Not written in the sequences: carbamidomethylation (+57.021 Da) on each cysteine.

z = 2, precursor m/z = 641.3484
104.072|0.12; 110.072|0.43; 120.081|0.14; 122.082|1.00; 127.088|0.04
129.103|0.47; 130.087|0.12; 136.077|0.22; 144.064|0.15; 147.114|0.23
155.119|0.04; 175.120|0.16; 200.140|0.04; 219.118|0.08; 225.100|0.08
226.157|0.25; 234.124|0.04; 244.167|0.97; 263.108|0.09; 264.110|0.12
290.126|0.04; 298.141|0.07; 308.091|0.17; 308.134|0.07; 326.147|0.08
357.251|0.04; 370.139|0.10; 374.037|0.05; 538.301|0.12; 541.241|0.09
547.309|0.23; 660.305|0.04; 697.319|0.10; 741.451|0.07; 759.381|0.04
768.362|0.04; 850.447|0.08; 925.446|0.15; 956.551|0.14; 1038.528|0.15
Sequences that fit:
#1 STHSQVGVEIPK (0.99)
Bond coverage: 7 of 11 | Neutral mass: 1280.682 Da | Stretches of unproven order: S1-T2, S4-Q5, V6-G7, V8-E9
Fragment annotation: 110.072 imm(H), 129.103 y1-H2O+, 130.087 y1-NH3+, 147.114 y1+, 225.100 internal-HS, 226.157 y2-H2O+, 244.167 y2+, 308.134 b3-H2O+, 326.147 b3+, 357.251 y3+, 538.301 y10-H2O++, 541.241 b5+, 547.309 y10++, 697.319 b7+, 741.451 y7+, 925.446 b9+, 956.551 y9+, 1038.528 b10+

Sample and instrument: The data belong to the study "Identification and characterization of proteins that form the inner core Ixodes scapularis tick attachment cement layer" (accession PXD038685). Species in the dataset: Ixodes scapularis and Oryctolagus cuniculus. Recorded for this sample: extract: urea protein extract, trypsin digest. Protease for the digest: trypsin. Tandem mass spectra were obtained on Q Exactive HF.